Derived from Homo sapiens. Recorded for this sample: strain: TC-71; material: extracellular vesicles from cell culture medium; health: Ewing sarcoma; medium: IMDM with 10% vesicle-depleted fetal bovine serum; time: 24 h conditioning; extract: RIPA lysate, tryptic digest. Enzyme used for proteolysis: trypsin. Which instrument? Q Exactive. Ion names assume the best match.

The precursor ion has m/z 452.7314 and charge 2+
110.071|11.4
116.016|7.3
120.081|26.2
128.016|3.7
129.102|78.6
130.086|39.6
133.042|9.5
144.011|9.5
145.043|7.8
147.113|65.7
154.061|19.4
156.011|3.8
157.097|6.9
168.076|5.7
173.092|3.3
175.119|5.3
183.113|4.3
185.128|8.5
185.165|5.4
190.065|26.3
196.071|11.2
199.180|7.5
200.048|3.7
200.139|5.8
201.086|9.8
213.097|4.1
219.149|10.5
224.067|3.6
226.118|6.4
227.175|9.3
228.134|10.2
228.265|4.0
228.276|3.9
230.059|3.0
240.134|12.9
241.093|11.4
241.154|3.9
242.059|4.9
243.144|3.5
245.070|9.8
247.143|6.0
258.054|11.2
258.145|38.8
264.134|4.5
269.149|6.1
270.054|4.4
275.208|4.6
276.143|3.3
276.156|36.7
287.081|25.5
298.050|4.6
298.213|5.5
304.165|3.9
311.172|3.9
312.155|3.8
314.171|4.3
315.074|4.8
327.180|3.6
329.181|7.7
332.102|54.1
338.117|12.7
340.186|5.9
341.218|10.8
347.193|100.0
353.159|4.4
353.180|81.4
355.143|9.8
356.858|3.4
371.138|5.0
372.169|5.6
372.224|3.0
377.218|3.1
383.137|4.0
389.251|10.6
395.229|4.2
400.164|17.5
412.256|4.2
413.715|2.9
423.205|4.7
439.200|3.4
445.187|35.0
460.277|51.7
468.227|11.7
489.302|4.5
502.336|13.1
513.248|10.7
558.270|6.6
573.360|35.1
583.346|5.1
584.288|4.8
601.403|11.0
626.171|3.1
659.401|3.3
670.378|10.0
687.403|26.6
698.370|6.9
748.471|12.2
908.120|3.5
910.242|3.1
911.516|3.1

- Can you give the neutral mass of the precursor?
  First m/z − 1.00728, then × 2: 903.448 Da.

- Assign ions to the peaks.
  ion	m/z
y1 +K	147.11
y2 +E	276.16
y3 +A	347.19
y4 +L	460.28
y5 +L	573.36
y6 +N	687.40
b2 +(+57.02)-C(+57.02)N	332.10
b3 +L	445.19
b4 +L	558.27
y1-H2O	129.10
y1-NH3	130.09
y2-H2O	258.15
y3-H2O	329.18
y6-NH3	670.38
b2-NH3	315.07
a1	190.07
int(AE-CO)	173.09
int(LA)	185.13
int(LL-CO)	199.18
int(NL-CO)	200.14
int(AE)	201.09
int(LL)	227.18
int(NL)	228.13
int(LLA)	298.21
int(LAE)	314.17
int(NLL)	341.22
int(NLLA)	412.26
C(cam) immonium	133.04

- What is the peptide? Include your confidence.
  - (+57.02)-C(+57.02)NLLAEK	fairly confident

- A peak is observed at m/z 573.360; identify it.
  m/z 573.360 represents y5, namely the last 5 residues (LLAEK), charge 1+.

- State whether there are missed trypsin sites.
  It has none.

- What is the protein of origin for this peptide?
  Alpha-2-HS-glycoprotein (AHSG, P02765), residues 219 to 225; number of other genes with the same peptide: 1.